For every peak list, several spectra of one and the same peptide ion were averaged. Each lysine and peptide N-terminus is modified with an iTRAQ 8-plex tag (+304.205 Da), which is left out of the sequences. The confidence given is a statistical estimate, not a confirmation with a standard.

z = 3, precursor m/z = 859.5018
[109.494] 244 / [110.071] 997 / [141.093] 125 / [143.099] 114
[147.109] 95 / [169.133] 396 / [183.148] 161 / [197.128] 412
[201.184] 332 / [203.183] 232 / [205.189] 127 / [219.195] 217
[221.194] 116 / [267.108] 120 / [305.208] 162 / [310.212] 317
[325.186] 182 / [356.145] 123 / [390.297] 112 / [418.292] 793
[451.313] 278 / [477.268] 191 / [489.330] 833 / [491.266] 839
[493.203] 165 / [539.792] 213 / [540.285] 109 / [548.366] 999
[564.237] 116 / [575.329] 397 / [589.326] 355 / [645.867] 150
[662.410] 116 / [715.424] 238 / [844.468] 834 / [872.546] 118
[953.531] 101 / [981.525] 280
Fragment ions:
110.071: Imm-H
169.133: internal-PV-CO
197.128: internal-PV
267.108: internal-EH
305.208: cleaved tag
310.212: internal-PVL
325.186: internal-PLN
356.145: internal-PEE
390.297: a1
418.292: b1
451.313: y1
489.330: b2
491.266: b6²⁺
493.203: internal-PEEH
539.792: b7²⁺
540.285: b7²⁺ iso1
548.366: y2
589.326: b8²⁺
645.867: b9²⁺
662.410: y3
715.424: b4
844.468: b5
872.546: y5
953.531: a6
981.525: b6
Candidate: IAPEEHPVLLTEAPLNPK, 99%
Chemical formula: C104[13C]14H194N28[15N]2O33; Theoretical neutral mass: 2575.4835 Da; Explained intensity: 79%; Residues the ladder does not order: P3-E4, L10-A13, P14-L15

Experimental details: Material from Arabidopsis thaliana was analysed. For these spectra the fragmentation method was HCD.